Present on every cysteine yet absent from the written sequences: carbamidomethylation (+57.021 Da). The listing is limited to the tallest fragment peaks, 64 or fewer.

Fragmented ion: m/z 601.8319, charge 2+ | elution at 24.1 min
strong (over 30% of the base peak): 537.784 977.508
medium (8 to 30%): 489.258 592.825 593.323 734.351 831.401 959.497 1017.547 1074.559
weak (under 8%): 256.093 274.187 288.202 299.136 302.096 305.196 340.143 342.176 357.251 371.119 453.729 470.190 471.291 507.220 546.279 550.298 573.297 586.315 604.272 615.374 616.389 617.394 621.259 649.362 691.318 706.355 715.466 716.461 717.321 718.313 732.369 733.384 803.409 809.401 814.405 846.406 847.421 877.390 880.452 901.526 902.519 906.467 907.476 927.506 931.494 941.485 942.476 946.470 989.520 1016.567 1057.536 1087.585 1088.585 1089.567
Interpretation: KPPFFDNLPK
Estimated confidence: very high
Close rivals: n/a
PTMs: none; Formula: C59H87N13O14; Mass error: -0.2 ppm; From protein: Aconitate hydratase (acnA, A0A7Y4IGI1); Taxon: Myxococcus xanthus; Neutral mass: 1201.649 Da
Peak labels: y3 at 357.251, y4 at 471.291, y5 at 586.315, y6 at 733.384, y7 at 880.452, y8 at 977.508, y8(2+) at 489.258, y9 at 1074.559, y9(2+) at 537.784, b6 at 732.369, b7 at 846.406, b8 at 959.497, y9-NH3 at 1057.536, b3-H2O at 305.196, b8-H2O at 941.485, b8-NH3 at 942.476, prec-H2O(2+) at 592.825, prec-NH3(2+) at 593.323, internal PFFD at 507.220, internal PPFFD at 604.272, internal PPFFDN at 718.313, internal PFFDNL at 734.351

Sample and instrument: The sample under study is from Myxococcus xanthus. Conditions of this sample: material: cells; treatment: biotin 100 µM and cephalexin 35 µg/ml; time: 4 h; medium: 1% CTT liquid medium; extract: streptavidin enrichment of biotinylated proteins, on-bead tryptic digest. Proteolysis was carried out with trypsin. Recorded with HCD fragmentation (instrument: Orbitrap Exploris 480).